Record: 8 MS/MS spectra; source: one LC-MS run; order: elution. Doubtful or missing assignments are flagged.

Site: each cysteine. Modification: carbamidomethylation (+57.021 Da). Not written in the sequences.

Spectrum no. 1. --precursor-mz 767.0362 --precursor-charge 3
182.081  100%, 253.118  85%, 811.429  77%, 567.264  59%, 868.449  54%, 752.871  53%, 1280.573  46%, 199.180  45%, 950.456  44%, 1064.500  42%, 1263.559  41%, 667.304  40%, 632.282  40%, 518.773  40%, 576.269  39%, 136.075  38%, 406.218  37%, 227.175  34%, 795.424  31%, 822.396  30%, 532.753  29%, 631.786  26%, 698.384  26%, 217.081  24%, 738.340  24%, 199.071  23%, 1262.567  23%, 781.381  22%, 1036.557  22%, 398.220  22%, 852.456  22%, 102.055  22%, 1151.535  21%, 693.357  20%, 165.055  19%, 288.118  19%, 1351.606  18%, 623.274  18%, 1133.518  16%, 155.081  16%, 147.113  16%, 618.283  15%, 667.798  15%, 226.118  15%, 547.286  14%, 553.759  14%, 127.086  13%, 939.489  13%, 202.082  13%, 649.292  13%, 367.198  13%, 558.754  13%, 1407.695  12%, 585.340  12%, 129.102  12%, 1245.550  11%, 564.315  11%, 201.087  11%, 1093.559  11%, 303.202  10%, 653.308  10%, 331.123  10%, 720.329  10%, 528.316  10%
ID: GEGGPP(ox)GVAGPP(ox)GGSGPAGP(ox)P(ox)GPQGVK
Conf.: possible
Close rivals: none
Annotation:
  102.06 immonium E
  129.10 y1-H2O+
  147.11 y1+
  202.08 int(GGS)
  226.12 int(AGP)
  303.20 y3+
  367.20 int(PP(ox)GV)
  406.22 y8++
  518.77 y11++
  528.32 y5+
  547.29 y12++
  585.34 y6+
  649.29 b8-H2O+
  667.30 b8+
  698.38 y7+
  720.33 b9-H2O+
  738.34 b9+
  752.87 y17++
  781.38 y18++
  811.43 y8+
  868.45 y9+
  939.49 y10+
  1093.56 y12+
  1245.55 b16-H2O+
  1263.56 b16+
  1407.70 y16+

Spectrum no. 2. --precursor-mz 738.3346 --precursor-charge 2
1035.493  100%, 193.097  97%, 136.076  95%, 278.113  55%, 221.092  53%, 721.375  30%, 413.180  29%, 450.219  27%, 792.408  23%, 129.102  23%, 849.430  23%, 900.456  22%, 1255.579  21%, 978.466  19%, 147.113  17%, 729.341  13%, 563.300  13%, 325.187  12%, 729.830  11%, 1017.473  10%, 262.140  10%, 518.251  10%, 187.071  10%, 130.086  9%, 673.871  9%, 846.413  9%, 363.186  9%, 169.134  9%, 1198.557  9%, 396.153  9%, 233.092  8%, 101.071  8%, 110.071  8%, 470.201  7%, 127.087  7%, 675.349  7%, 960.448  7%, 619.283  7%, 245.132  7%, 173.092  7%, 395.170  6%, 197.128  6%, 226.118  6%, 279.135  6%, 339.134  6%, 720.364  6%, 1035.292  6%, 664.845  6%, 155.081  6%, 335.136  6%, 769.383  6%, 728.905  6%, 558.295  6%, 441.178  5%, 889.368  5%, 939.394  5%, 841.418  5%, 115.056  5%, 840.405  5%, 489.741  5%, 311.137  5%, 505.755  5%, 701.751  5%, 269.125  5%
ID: GYGYGQ(deam)GAGTLSTDK
Conf.: confident
Close rivals: none
Annotation:
  129.10 y1-H2O+
  130.09 y1-NH3+
  136.08 immonium Y
  147.11 y1+
  187.07 int(GQ(deam))
  193.10 a2+
  221.09 b2+
  262.14 y2+
  278.11 b3+
  363.19 y3+
  413.18 a4+
  441.18 b4+
  450.22 y4+
  489.74 y10++
  518.25 y11++
  563.30 y5+
  619.28 y13-H2O++
  721.38 y7+
  792.41 y8+
  849.43 y9+
  978.47 y10+
  1035.49 y11+
  1198.56 y12+
  1255.58 y13+

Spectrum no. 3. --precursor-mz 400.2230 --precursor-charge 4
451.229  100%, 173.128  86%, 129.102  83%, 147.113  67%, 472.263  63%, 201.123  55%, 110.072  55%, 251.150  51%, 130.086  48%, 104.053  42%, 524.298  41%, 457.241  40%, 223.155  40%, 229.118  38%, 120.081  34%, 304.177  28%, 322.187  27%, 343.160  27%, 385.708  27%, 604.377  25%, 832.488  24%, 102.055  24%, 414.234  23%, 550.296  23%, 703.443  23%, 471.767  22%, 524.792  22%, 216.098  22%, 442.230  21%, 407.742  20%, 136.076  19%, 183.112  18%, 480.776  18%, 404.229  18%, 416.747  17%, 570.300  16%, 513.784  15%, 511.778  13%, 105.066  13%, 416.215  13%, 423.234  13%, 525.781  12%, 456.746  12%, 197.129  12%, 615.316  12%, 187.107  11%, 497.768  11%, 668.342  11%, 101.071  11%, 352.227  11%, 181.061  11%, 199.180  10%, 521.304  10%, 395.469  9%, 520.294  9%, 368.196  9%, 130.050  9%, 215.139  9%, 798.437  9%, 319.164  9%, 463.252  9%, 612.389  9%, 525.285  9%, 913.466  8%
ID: HIAEVSQEVTRSLK as its M+1 isotope
Conf.: confident
Close rivals: none
Annotation:
  101.07 immonium Q
  102.06 immonium E
  110.07 immonium H
  129.10 y1-H2O+
  130.09 y1-NH3+
  147.11 y1+
  173.13 int(VT-CO)
  183.11 int(VT-H2O)
  187.11 int(VS)
  201.12 int(VT)
  216.10 int(SQ)
  223.16 a2+
  229.12 int(EV)
  251.15 b2+
  304.18 b3-H2O+
  319.16 b6++
  322.19 b3+
  352.23 y6++
  395.47 precursor-H2O++++
  407.74 y7-H2O++
  416.75 y7++
  423.23 a4+
  451.23 b4+
  471.77 y8-H2O++
  472.26 y8-NH3++
  480.78 y8++
  524.30 y9++
  550.30 b5+
  604.38 y5+
  703.44 y6+
  832.49 y7+

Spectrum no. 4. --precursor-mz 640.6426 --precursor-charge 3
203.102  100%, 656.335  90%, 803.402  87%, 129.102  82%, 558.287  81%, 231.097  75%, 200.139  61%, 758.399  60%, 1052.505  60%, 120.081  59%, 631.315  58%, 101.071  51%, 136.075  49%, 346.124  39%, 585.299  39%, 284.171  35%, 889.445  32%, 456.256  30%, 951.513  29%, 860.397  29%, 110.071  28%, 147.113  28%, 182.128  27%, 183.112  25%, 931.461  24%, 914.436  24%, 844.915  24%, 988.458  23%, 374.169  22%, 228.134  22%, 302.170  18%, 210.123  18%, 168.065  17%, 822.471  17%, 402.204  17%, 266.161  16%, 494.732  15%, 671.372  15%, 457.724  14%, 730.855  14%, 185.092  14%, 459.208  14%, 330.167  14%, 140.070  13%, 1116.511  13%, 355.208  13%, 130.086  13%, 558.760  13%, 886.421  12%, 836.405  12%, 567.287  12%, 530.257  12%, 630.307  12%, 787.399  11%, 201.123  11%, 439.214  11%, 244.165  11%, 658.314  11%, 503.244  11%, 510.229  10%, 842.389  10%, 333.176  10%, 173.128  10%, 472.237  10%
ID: TEDLKN(deam)SAQQFAETAHK as its M+1 isotope
Conf.: probable
Close rivals: none
Annotation:
  101.07 immonium Q
  110.07 immonium H
  120.08 immonium F
  129.10 y1-H2O+
  130.09 y1-NH3+
  147.11 y1+
  203.10 a2+
  231.10 b2+
  266.16 y2-H2O+
  284.17 y2+
  346.12 b3+
  355.21 y3+
  402.20 y7++
  456.26 y4+
  457.72 y8-NH3++
  459.21 b4+
  472.24 int(DLKN(deam))
  494.73 b9++
  558.76 b10++
  567.29 y5-H2O+
  585.30 y5+
  656.34 y6+
  730.86 y13++
  787.40 y14++
  803.40 y7+
  836.41 y15-NH3++
  842.39 b8-H2O+
  844.92 y15++
  860.40 b8+
  914.44 y8-NH3+
  931.46 y8+
  988.46 b9+
  1116.51 b10+

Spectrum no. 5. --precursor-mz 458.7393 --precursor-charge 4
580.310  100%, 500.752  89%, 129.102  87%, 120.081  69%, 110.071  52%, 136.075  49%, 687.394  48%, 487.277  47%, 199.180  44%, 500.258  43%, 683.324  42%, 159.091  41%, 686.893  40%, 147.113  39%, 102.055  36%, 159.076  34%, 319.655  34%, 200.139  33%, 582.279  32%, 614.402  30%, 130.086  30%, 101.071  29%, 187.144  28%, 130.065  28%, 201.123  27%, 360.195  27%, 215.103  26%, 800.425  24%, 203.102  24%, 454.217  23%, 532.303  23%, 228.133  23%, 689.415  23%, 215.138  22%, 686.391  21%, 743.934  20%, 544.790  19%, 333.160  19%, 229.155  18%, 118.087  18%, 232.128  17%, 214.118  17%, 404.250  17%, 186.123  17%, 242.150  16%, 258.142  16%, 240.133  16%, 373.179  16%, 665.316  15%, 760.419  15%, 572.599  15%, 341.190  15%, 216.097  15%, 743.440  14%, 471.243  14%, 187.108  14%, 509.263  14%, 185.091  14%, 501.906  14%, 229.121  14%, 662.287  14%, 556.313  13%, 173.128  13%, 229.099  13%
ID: EWRQTLQEDLQKEK as its M+1 isotope
Conf.: probable
Close rivals: none
Annotation:
  101.07 immonium Q
  102.06 a1+
  129.10 y1-H2O+
  130.09 y1-NH3+
  147.11 y1+
  159.09 immonium W
  258.14 y2-H2O+
  404.25 y3+
  454.22 b3-H2O+
  471.24 int(WRQ)
  500.26 y8-H2O++
  500.75 y8-NH3++
  509.26 y8++
  532.30 y4+
  582.28 b4-H2O+
  683.32 b5-H2O+
  760.42 y6+

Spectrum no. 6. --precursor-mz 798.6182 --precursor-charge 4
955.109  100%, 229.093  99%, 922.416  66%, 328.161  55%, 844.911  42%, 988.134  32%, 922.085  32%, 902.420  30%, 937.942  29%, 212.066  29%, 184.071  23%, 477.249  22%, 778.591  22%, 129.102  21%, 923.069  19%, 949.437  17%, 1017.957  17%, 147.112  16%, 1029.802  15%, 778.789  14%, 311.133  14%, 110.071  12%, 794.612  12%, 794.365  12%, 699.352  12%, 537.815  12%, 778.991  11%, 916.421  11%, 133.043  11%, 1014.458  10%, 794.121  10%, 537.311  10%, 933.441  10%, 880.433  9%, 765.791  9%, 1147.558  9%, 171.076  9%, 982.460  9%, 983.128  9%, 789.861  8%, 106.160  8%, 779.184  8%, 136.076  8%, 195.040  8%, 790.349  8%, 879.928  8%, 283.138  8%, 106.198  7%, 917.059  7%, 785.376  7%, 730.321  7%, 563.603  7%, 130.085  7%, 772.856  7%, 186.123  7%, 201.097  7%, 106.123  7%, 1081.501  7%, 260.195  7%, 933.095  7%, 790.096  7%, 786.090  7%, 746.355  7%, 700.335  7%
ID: NNVVGRLCNECADGSFHLSTRNPDGCLK as its M+1 isotope
Conf.: probable
Close rivals: none
Annotation:
  110.07 immonium H
  129.10 y1-H2O+
  130.09 y1-NH3+
  133.04 immonium C(cam)
  147.11 y1+
  201.10 a2+
  212.07 b2-NH3+
  229.09 b2+
  260.20 y2+
  311.13 b3-NH3+
  328.16 b3+
  477.25 y4+
  563.60 y15+++
  699.35 y12++
  794.12 precursor-NH3++++
  794.37 precursor-NH3++++ M+1
  794.61 precursor-NH3++++ M+2
  844.91 y15++
  902.42 y16++
  922.09 y24+++
  922.42 y24+++ M+1
  937.94 y17++
  955.11 y25+++
  988.13 y26+++
  1017.96 y18++
  1147.56 y10+

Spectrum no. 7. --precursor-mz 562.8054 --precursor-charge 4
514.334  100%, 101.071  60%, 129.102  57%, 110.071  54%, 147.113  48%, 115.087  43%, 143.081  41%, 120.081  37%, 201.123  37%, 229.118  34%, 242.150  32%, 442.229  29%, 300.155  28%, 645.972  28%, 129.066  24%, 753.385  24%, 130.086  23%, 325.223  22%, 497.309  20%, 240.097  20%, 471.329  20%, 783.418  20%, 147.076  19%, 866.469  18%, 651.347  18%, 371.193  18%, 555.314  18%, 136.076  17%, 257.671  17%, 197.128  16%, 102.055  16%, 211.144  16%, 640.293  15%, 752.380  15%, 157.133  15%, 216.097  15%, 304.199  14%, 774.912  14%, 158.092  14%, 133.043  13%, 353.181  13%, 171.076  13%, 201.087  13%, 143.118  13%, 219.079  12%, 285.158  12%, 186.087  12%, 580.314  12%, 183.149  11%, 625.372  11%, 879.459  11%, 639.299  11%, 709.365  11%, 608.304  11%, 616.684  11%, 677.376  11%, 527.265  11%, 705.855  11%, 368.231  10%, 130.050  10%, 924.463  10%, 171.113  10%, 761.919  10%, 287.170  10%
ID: AAVEALQSQALHATSQQPLR(cit)K
Conf.: possible
Close rivals: none
Annotation:
  101.07 immonium Q
  102.06 immonium E
  110.07 immonium H
  115.09 a2+
  129.10 y1-H2O+
  130.09 y1-NH3+
  143.08 b2+
  143.12 int(AV-CO)
  147.11 y1+
  171.11 int(AV)
  183.15 int(PL-CO)
  201.09 int(EA)
  201.12 int(VE-CO)
  211.14 int(PL)
  216.10 int(QS)
  229.12 int(VE)
  242.15 b3+
  257.67 y4++
  287.17 y2-NH3+
  300.16 int(AVE)
  304.20 y2+
  353.18 b4-H2O+
  368.23 int(PLR(cit))
  371.19 b4+
  442.23 b5+
  497.31 y4-NH3+
  514.33 y4+
  555.31 b6+
  625.37 y5-NH3+
  774.91 y14-NH3++
  783.42 y14++

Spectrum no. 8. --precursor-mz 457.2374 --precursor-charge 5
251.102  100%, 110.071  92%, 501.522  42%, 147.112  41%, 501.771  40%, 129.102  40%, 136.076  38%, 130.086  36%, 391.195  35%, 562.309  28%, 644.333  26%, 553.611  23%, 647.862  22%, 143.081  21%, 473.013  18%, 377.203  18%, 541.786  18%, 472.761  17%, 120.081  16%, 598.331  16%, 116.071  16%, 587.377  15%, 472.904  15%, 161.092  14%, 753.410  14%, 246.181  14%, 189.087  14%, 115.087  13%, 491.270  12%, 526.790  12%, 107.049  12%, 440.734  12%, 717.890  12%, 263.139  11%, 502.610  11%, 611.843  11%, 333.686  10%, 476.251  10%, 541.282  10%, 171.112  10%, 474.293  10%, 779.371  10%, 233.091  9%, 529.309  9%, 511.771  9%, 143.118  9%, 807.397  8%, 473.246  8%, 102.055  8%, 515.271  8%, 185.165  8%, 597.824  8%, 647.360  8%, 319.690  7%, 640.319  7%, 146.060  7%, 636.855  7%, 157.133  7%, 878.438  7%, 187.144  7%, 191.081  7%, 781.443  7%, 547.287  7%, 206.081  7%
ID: DYDSRTALHVAAAEGHIEVVK as its M+1 isotope
Conf.: confident
Close rivals: none
Annotation:
  102.06 immonium E
  110.07 immonium H
  129.10 y1-H2O+
  130.09 y1-NH3+
  136.08 immonium Y
  147.11 y1+
  246.18 y2+
  251.10 a2+
  474.29 y4+
  491.27 y9++
  526.79 y10++
  562.31 y11++
  587.38 y5+
  611.84 y12++
  779.37 b15++

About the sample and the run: Sample: Homo sapiens. Conditions of this sample: material: brain; extract: sarkosyl-insoluble fraction; method: label-free LC-MS/MS, Q Exactive Plus. Enzyme used for proteolysis: trypsin. Peptide fragmentation: HCD.